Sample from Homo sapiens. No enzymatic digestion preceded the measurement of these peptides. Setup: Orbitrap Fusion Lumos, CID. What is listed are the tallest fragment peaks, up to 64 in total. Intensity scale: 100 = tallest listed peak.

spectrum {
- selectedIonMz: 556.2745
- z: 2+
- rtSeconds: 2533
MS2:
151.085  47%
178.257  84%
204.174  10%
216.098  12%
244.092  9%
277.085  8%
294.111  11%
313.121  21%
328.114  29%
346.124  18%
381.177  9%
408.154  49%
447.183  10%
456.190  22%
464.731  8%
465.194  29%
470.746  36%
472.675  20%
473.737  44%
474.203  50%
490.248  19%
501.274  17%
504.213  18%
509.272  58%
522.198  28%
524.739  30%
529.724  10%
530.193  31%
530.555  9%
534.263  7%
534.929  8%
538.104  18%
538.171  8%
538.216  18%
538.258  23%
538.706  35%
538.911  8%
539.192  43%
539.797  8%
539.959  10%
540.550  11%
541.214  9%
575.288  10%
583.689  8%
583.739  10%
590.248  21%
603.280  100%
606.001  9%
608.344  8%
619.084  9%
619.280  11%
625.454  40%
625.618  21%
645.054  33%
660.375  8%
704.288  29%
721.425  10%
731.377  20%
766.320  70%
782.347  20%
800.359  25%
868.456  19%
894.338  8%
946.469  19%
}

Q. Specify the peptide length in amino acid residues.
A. Residues: 9.

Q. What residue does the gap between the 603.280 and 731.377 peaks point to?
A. Gap 128.097: lysine (K), residue mass 128.095.

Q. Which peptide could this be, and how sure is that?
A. NEM[Oxidation]LVKSQF, high

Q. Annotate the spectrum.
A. 603.280 b5, 509.272 y4, 473.737 b8^2+, 731.377 b6, 490.248 y8-18^2+, 946.469 b8, 868.456 y7, 504.213 b4, 216.098 a2, 721.425 y6, 575.288 a5, 244.092 b2, 381.177 y3, 464.731 b8-18^2+, 608.344 y5

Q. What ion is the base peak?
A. The ion at m/z 603.280 is b5, corresponding to the first 5 residues (NEMLV), charge 1+.